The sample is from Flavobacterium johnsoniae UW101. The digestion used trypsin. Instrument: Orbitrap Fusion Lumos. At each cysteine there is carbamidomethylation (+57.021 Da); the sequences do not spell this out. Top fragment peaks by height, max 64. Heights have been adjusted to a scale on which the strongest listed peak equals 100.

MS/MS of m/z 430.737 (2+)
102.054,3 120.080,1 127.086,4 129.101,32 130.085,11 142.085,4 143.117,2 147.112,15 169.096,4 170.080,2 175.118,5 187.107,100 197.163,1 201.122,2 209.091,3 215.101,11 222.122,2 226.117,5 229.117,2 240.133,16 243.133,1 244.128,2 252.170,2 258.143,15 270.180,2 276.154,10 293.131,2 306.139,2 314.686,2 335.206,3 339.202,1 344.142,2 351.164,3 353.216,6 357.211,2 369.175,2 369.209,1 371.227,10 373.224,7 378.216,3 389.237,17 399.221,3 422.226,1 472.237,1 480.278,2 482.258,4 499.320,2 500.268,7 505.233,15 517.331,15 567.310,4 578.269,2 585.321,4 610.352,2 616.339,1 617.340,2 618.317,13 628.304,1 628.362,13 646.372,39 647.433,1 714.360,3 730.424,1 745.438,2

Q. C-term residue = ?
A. K = lysine.

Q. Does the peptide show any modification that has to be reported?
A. No reportable modification.

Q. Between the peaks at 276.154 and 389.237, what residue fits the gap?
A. A difference of 113.083 is observed; it matches leucine or isoleucine (L/I), residue mass 113.084.

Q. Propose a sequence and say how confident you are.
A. DVEKLEK 99%

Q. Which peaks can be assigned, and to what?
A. Imm-E 102.054, y1-H2O 129.101, y1-NH3 130.085, y1 147.112, a2 187.107, int. VE-CO 201.122, b2 215.101, int. VE 229.117, int. LE 243.133, y2-H2O 258.143, y2 276.154, y5-H2O²⁺ 314.686, int. VEK-H2O 339.202, b3 344.142, int. VEK 357.211, y3-H2O 371.227, y6²⁺ 373.224, y3 389.237, precursor-NH3²⁺ 422.226, b4 472.237, y4-H2O 499.320, int. EKLE 500.268, y4 517.331, b5-H2O 567.310, b5 585.321, y5-H2O 628.362, y5 646.372, b6 714.360, y6 745.438

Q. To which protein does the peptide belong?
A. DNA helicase RecQ (Fjoh_0281, A5FNA4), residues 343 to 349.